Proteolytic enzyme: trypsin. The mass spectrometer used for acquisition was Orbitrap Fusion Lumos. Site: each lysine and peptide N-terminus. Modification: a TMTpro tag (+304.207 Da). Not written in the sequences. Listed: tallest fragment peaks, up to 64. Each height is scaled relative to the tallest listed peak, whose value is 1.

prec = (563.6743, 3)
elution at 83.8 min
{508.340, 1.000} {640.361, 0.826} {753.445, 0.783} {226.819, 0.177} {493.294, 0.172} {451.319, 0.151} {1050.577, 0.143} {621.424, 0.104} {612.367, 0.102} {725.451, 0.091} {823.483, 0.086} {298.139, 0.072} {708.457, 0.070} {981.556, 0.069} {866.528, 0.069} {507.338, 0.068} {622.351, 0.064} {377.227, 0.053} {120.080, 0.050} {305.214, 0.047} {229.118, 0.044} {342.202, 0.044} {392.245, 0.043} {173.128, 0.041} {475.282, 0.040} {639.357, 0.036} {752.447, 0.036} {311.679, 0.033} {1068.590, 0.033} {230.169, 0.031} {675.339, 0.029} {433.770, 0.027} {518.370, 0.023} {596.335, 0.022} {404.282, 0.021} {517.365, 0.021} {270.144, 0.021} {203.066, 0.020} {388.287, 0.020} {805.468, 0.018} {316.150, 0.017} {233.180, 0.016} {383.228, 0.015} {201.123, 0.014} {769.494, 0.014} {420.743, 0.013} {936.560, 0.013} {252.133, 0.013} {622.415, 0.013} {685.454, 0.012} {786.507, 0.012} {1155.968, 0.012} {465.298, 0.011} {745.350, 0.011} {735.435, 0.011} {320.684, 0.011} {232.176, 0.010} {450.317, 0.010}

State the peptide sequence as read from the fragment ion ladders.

The precursor at m/z 563.6743, charge 3+, has a neutral mass of 1688.001 Da.

Reading from the C-terminal end, the y series starts at water plus a proton (19.018):
y1 451.319: +432.301 = K(+304.21)
y2 508.340: +57.021 = G
y3 621.424: +113.084 = L/I
y4 708.457: +87.033 = S
y5 823.483: +115.026 = D
y6 936.560: +113.077 = L/I
Subtract the last y ion from the whole peptide (MH+): 752.45 = a gap, not read here

We read the b series from the N-terminus, starting from a proton (1.007):
b1 392.245: +391.238 = S with the terminal +304.21
b2 493.294: +101.049 = T
b3 640.361: +147.067 = F
b4 753.445: +113.084 = L/I
b5 866.528: +113.083 = L/I
b6 981.556: +115.028 = D
b7 1068.590: +87.034 = S
End of the b ladder to MH+ - H2O: 602.41 = a gap, not read here

The matched peptide is STFLLDSLGK, calculated mass 1688.001 Da. The ladders do not distinguish L from I.

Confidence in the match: 0.99
Fragment matches: imm F = 120.080, int(SL-CO) = 173.128, int(SL) = 201.123, int(DS) = 203.066, int(LD) = 229.118, int(LDS-H2O) = 298.139, cleaved tag = 305.214, int(LDS) = 316.150, int(LLD) = 342.202, b1 = 392.245, y1 = 451.319, a2 = 465.298, b2-H2O = 475.282, b2 = 493.294, y2 = 508.340, a3 = 612.367, y3 = 621.424, b3-H2O = 622.351, b3 = 640.361, y4 = 708.457, a4 = 725.451, b4-H2O = 735.435, b4 = 753.445, y5-H2O = 805.468, y5 = 823.483, b5 = 866.528, y6 = 936.560, b6 = 981.556, b7-H2O = 1050.577, b7 = 1068.590